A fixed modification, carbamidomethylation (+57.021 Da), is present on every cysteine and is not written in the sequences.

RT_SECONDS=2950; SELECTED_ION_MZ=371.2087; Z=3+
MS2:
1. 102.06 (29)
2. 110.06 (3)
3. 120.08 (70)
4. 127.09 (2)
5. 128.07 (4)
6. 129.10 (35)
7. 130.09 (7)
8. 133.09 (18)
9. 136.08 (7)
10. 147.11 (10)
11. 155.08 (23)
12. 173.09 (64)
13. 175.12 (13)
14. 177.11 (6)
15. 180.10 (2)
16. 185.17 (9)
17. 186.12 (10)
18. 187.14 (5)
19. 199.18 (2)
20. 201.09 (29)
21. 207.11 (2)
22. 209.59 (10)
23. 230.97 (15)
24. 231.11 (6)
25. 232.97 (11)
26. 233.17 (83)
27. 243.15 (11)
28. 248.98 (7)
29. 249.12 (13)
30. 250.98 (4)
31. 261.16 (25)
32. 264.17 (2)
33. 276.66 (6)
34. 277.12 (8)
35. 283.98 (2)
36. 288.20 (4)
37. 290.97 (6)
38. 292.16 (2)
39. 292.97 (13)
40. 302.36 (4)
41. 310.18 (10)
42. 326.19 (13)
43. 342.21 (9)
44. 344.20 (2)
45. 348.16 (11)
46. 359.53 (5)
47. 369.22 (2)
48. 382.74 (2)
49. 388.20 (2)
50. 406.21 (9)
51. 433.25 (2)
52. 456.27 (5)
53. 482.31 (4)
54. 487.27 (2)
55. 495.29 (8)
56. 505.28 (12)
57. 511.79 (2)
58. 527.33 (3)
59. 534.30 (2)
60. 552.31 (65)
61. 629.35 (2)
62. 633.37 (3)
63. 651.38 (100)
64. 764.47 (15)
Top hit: AEFIVGGKYK
ID confidence: high
Modifications: none
Chemical formula: C53H82N12O14
Monoisotopic mass: 1110.6073 Da
Precursor mass error: -2.8 ppm
Cleavages seen: 7 of 9
Protein match: Casein kinase I isoform alpha (CSNK1A1, P48729)
Order not shown by the fragments: A1-E2, G7-K8
What each peak is:
  147.11 y1 +K
  310.18 y2 +Y
  495.29 y4 +GK
  552.31 y5 +G
  276.66 y5++
  651.38 y6 +V
  326.19 y6++
  764.47 y7 +I
  382.74 y7++
  456.27 y8++ +F
  201.09 b2 +AE
  348.16 b3 +F
  129.10 y1-H2O
  130.09 y1-NH3
  292.16 y2-H2O
  511.79 y9-H2O++
  173.09 a2
  186.12 GK internal
  233.17 FI-CO internal
  243.15 GGK internal
  249.12 EF-CO internal
  261.16 FI internal
  277.12 EF internal
  342.21 VGGK internal
  406.21 GGKY internal
  102.06 immonium E
  120.08 immonium F
  136.08 immonium Y

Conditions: Source organism: Homo sapiens. Experimental condition: material: cultured breast cancer cells. Peptides were generated by digestion with trypsin. Tandem mass spectra were obtained by HCD.